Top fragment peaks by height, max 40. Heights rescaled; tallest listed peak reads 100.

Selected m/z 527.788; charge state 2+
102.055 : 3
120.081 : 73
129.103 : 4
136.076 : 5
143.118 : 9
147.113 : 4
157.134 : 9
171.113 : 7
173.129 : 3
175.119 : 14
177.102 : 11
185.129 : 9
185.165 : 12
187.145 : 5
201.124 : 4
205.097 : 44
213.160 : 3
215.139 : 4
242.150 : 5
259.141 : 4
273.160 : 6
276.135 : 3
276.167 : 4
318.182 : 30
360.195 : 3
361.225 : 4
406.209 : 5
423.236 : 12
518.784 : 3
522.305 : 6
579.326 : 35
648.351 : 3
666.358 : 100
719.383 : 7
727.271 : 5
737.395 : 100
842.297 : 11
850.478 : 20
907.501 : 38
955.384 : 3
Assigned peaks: 175.119 (y1) | 276.167 (y2) | 423.236 (y3) | 522.305 (y4) | 579.326 (y5) | 666.358 (y6) | 737.395 (y7) | 850.478 (y8) | 907.501 (y9) | 205.097 (b2) | 318.182 (b3) | 259.141 (y2-NH3) | 406.209 (y3-NH3) | 648.351 (y6-H2O) | 719.383 (y7-H2O) | 360.195 (y7-H2O(2+)) | 177.102 (a2) | 518.784 (parent-H2O(2+)) | 143.118 (internal GL-CO) | 157.134 (internal LA-CO) | 171.113 (internal GL) | 185.129 (internal LA) | 242.150 (internal GLA) | 120.081 (imm F)
Rank 1: FGLASGVFTR (secure)
Elemental formula: C49H75N13O13 | Monoisotopic mass: 1053.5607 Da | Bonds covered: 9 of 9 | Protein match: Cytosolic 10-formyltetrahydrofolate dehydrogenase (ALDH1L1, O75891) | Protein positions: 832-841 | Residues whose order the peaks leave open: none

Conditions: Sample from Homo sapiens. Recorded for this sample: method: Q Exactive, LC-MS/MS. Dissociation method: HCD.